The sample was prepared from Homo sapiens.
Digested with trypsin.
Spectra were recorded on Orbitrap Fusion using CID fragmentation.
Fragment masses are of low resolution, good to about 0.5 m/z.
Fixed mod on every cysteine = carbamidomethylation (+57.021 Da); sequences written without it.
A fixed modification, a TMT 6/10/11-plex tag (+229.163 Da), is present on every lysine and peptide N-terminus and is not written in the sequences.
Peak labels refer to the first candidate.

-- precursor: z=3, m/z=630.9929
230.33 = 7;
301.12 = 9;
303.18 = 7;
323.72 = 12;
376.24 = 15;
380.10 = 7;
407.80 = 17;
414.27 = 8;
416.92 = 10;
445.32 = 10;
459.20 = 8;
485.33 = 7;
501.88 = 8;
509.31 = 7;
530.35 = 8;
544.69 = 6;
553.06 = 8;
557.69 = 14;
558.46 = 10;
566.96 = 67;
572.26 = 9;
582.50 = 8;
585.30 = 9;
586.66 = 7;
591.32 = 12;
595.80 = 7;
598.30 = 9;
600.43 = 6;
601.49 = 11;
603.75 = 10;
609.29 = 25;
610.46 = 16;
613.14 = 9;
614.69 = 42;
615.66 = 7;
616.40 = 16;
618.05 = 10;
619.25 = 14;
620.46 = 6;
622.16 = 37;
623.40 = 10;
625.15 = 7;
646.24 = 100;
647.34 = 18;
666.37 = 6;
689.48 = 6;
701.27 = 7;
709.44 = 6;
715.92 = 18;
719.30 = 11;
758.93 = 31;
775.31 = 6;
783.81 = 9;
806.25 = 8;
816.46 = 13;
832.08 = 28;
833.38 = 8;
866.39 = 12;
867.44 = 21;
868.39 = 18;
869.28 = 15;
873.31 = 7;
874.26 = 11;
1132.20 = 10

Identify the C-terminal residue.
Arginine [R].

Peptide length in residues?
Peptide length = 15 residues.

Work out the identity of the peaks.
- 303.18: y2
- 646.24: y5
- 323.72: y5++
- 758.93: y6
- 380.10: y6++
- 874.26: y7
- 501.88: y8++
- 530.35: y9++
- 586.66: y10++
- 301.12: b1
- 414.27: b2
- 485.33: b3
- 719.30: b5
- 445.32: b7++
- 509.31: b8++
- 566.96: b9++
- 701.27: b5-H2O
- 557.69: b9-H2O++
- 614.69: b10-H2O++
- 625.15: prec-H2O+++
- 647.34: y5 13C

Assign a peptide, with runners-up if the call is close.
AIAM[Oxidation]SLGQDIPMDQR (secure, 99%)

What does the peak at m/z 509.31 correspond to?
At m/z 509.31 the ion is b8++, which denotes the first 8 residues (AIAMSLGQ), charge 2+.

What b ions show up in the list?
b1, b2, b3, b5, b7, b8 and b9.

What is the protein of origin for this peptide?
E3 ubiquitin-protein ligase HUWE1 (HUWE1, Q7Z6Z7), residues 1378 to 1392.